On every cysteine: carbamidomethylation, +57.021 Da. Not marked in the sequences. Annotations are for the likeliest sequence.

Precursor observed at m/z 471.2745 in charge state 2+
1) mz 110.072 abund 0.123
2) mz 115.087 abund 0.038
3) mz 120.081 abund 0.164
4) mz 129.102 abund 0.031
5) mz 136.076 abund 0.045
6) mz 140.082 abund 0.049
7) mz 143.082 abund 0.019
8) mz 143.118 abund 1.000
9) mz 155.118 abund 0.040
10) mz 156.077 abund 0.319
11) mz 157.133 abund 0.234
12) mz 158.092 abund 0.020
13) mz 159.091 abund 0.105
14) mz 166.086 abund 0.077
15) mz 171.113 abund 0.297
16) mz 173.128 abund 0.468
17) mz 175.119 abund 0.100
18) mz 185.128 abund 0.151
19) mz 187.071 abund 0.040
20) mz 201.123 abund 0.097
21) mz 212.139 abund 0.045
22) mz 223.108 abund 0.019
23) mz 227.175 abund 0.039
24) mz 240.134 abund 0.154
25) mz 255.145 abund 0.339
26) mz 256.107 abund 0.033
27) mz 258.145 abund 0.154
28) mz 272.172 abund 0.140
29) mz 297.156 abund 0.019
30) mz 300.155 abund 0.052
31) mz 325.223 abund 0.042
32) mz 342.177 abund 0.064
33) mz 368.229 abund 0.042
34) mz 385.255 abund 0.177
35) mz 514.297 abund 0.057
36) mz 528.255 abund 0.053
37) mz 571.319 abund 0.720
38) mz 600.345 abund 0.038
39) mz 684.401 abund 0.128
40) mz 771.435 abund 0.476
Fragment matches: y1 = 175.119 | y2 = 272.172 | y3 = 385.255 | y4 = 514.297 | y5 = 571.319 | y6 = 684.401 | y7 = 771.435 | b2 = 171.113 | b3 = 258.145 | y1-NH3 = 158.092 | y2-NH3 = 255.145 | y3-NH3 = 368.229 | b3-H2O = 240.134 | a2 = 143.118 | IS-CO internal = 173.128 | GE internal = 187.071 | IS internal = 201.123 | IGE internal = 300.155
Match: GISIGELPR
Posterior probability: 99%
Next best: n/a
Modified residues: none; Calculated monoisotopic mass: 940.5342 Da; Mass error: +0.3 ppm; Explained intensity: 72%; Backbone bonds with an ion: 7 of 8; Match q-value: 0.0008; Source protein: Thiol:disulfide interchange protein TxlA (txlA, P35088); Location: 128-136; Organism: Synechococcus elongatus; Order not fixed by the main ion series: G1-I2

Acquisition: This one is from Synechococcus elongatus PCC 7942 = FACHB-805. Experimental condition: strain: PCC 7942; material: isolated thylakoid membranes; genotype: wild type; medium: BG11; treatment: growth light (40 µmol photons m-2 s-1); time: 14 days. The proteins had been digested by trypsin. Instrument | Q Exactive.